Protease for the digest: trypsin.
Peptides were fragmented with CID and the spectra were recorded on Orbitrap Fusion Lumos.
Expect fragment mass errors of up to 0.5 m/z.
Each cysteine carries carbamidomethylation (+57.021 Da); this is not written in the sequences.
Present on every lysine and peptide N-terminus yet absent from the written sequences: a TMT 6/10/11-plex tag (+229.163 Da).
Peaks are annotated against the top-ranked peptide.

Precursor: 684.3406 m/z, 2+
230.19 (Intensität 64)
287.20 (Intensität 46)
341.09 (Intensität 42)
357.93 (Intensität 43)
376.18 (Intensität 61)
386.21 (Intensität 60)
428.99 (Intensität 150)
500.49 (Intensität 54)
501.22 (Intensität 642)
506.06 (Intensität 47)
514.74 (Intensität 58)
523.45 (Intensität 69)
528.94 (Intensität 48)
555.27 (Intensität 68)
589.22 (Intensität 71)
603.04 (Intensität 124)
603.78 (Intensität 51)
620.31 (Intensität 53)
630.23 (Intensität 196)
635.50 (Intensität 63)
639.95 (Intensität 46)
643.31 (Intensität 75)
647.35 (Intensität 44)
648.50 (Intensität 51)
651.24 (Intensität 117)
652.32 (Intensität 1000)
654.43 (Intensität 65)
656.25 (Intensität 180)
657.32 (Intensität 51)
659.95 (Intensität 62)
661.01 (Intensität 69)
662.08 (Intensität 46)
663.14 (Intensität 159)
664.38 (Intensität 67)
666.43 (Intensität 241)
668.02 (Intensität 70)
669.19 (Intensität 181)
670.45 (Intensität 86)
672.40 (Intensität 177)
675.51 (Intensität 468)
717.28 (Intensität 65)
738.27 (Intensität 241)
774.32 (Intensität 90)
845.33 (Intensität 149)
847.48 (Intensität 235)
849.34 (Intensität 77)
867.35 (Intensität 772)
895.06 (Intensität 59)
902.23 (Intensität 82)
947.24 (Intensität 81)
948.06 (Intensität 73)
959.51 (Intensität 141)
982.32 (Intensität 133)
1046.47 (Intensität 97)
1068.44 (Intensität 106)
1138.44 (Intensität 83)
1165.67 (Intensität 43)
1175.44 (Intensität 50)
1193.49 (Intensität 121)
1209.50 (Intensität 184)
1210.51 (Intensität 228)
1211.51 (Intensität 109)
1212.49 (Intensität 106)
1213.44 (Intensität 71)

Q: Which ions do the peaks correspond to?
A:
- 651.24: y(6)
- 738.27: y(7) +S
- 867.35: y(8) +E
- 982.32: y(9) +D
- 287.20: b(1) +G
- 386.21: b(2) +V
- 501.22: b(3) +D
- 630.23: b(4) +E
- 717.28: b(5) +S
- 774.32: b(6) +G
- 845.33: b(7) +A
- 959.51: b(8) +N
- 1046.47: b(9) +S
- 1193.49: b(10) +F
- 849.34: y(8)-H2O
- 1175.44: b(10)-H2O
- 675.51: precursor-H2O++

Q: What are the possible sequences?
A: GVDESGANSFR (almost certain, 99%)

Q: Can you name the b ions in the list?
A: b1, b2, b3, b4, b5, b6, b7, b8, b9 and b10.

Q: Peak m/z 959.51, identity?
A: m/z 959.51 represents b(8), namely the first 8 residues (GVDESGAN), charge 1+.